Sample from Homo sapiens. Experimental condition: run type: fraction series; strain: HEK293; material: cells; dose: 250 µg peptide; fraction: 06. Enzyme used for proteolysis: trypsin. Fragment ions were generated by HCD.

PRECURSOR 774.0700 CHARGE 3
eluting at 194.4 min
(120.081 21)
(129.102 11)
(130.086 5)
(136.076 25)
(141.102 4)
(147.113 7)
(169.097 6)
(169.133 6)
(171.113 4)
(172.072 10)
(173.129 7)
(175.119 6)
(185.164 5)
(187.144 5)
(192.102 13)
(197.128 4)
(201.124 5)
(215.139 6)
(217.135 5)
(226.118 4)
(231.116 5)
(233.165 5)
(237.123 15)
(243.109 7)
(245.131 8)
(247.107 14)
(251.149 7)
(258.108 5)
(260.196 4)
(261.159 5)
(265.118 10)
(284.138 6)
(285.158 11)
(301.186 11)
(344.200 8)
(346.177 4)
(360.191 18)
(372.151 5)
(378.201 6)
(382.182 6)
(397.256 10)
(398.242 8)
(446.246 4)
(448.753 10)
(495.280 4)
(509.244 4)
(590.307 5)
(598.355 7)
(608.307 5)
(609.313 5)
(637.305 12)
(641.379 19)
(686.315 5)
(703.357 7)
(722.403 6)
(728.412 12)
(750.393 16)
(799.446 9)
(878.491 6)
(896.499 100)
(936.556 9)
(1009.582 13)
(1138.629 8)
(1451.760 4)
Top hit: YTIMVLFAN(+0.98)QEIPASPFHIK (possible) or YTIMVLFANQ(+0.98)EIPASPFHIK (unlikely) or YTIMVLFANQEIPASPFHIK selected as M+1 (unlikely)
From protein: Filamin-C (FLNC, Q14315); Position in protein: 841-860
Fragment assignments, assuming the first: 120.081 = Imm-F | 129.102 = y1-H2O | 130.086 = y1-NH3 | 136.076 = Imm-Y | 141.102 = PA-CO internal | 147.113 = y1 | 169.097 = PA internal | 187.144 = TI-CO internal | 197.128 = TI-H2O internal | 215.139 = TI internal | 217.135 = IM-CO internal | 231.116 = MV internal | 233.165 = LF-CO internal | 237.123 = a2 | 245.131 = IM internal | 247.107 = b2-H2O | 251.149 = HI internal | 258.108 = QE internal | 260.196 = y2 | 261.159 = LF internal | 265.118 = b2 | 344.200 = IMV internal | 346.177 = TIM internal | 360.191 = b3-H2O | 378.201 = b3 | 397.256 = y3 | 448.753 = y8^2+ | 509.244 = b4 | 590.307 = b5-H2O | 608.307 = b5 | 637.305 = PASPFH internal | 641.379 = y5 | 728.412 = y6 | 799.446 = y7 | 878.491 = y8-H2O | 896.499 = y8 | 1009.582 = y9 | 1138.629 = y10